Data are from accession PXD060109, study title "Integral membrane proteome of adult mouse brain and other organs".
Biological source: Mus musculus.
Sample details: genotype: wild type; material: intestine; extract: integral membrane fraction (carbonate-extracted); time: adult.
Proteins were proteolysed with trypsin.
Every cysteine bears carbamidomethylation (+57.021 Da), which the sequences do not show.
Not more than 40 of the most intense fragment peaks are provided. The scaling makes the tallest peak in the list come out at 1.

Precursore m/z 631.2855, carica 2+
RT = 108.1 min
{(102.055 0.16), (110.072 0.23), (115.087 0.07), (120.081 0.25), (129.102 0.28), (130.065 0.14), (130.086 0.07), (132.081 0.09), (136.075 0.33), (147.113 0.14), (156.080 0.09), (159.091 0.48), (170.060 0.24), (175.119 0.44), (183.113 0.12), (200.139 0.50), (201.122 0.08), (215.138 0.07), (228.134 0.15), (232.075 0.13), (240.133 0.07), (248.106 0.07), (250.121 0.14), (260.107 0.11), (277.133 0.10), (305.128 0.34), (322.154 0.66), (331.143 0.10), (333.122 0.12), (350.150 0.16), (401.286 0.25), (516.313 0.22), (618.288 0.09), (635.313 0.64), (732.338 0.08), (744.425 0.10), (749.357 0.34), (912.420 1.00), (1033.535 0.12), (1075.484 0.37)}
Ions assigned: y(1)+ +R 175.119, y(5)+ 635.313, y(6)+ +N 749.357, y(7)+ +Y 912.420, y(8)+ +Y 1075.484, b(2)+ +WY 350.150, y(5)-NH3+ 618.288, a(2)+ 322.154, imm E 102.055, imm F 120.081, imm Y 136.075, imm W 159.091
ID: WYYNPFSER
Certainty: secure
Precursor error: +0.1 ppm | Share of listed intensity explained: 54% | Cleavages seen: 5 of 8 | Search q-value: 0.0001 | Protein match: Kunitz-type protease inhibitor 1 (Spint1, Q9R097) | Location: 385-393 | Species: Mus musculus | Observed mass: 1260.556 Da | Residues whose order the peaks leave open: P5-E8